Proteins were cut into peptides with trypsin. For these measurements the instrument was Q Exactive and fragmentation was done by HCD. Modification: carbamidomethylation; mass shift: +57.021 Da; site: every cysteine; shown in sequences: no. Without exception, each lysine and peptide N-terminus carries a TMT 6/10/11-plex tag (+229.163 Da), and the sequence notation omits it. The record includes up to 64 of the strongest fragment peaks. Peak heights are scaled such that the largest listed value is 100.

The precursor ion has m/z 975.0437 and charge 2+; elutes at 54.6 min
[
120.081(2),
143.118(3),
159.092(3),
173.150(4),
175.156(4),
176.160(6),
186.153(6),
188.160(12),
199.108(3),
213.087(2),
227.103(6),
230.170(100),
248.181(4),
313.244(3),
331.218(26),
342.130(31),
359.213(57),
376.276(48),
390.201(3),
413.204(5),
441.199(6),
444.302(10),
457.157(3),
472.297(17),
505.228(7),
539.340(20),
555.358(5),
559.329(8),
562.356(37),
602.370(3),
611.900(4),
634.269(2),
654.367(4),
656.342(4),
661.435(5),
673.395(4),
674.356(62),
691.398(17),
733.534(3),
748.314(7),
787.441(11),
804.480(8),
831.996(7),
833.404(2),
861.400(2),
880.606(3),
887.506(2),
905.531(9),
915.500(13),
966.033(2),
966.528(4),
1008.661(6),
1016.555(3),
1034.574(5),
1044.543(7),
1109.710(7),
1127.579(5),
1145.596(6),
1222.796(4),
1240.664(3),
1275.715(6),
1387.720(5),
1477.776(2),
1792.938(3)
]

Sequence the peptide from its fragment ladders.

Since the precursor at m/z 975.0437 has charge 2+, its neutral mass is 1948.073 Da.

y-ion series, C-terminus onward, starting at 19.018 (water plus a proton):
y1 376.276: +357.258 = K(+229.16)
y2 562.356: +186.080 = W
y3 691.398: +129.042 = E
y4 804.480: +113.082 = L/I
y5 905.531: +101.051 = T
y6 1034.574: +129.043 = E
y8 1275.715: +241.141 = a gap that could be L/I + Q
y10 1477.776: +202.061 = a gap that could be A + M, or D + S
From the final y ion to the full peptide (MH+): 471.30 = a gap that could be E + L/I, after taking off the terminal +229.16

b series, read from the N-terminus, beginning at a proton (1.007):
b1 359.213: +358.206 = E with the terminal +229.16
b2 472.297: +113.084 = L/I
b3 559.329: +87.032 = S
b4 674.356: +115.027 = D
b5 787.441: +113.085 = L/I
b6 915.500: +128.059 = Q
b7 1044.543: +129.043 = E
b8 1145.596: +101.053 = T
b10 1387.720: +242.124 = a gap that could be E + L/I
Remainder from the last b ion to MH+ minus water: 543.35 = a gap that could be K(+229.16) + W

We match the spectrum to EISDLQETIEWK, calculated mass 1948.056 Da. These steps cannot tell L from I.

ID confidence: 0.90
What each peak is:
intact tag 230.170
b4 674.356
b1 359.213
y1 376.276
y2 562.356
a1 331.218
y3 691.398
b2 472.297
b6 915.500
b5 787.441
a2 444.302
y5 905.531
b3 559.329
y4 804.480
b7 1044.543
b8 1145.596
y8 1275.715
b8-H2O 1127.579
b10 1387.720
y6 1034.574
y3-H2O 673.395
b4-H2O 656.342
parent-NH3(2+) 966.528
immonium W 159.092
b9-H2O 1240.664
y6-H2O 1016.555
a6 887.506
y10 1477.776
parent-H2O(2+) 966.033